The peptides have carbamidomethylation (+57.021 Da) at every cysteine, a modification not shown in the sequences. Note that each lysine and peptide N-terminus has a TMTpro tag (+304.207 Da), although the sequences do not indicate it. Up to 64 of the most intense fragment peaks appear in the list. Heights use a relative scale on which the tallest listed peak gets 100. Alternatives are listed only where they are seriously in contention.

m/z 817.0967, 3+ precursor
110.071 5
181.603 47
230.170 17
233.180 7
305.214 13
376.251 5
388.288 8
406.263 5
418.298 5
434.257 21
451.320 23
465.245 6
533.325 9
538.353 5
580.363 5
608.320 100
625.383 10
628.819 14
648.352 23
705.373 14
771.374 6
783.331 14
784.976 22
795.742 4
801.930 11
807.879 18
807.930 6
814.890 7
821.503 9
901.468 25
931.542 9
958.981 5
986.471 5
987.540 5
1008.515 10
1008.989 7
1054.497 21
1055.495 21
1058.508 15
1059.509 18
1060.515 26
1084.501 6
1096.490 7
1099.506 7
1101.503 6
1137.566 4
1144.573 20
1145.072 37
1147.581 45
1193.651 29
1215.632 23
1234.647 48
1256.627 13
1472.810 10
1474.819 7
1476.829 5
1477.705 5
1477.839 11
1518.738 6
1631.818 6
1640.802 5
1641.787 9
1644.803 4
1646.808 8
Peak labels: none made
Possible identities: no confident match
Precursor neutral mass: 2448.268 Da

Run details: The biological source of the sample is Mus musculus. Cleavage enzyme: trypsin. These are HCD spectra acquired on Orbitrap Eclipse.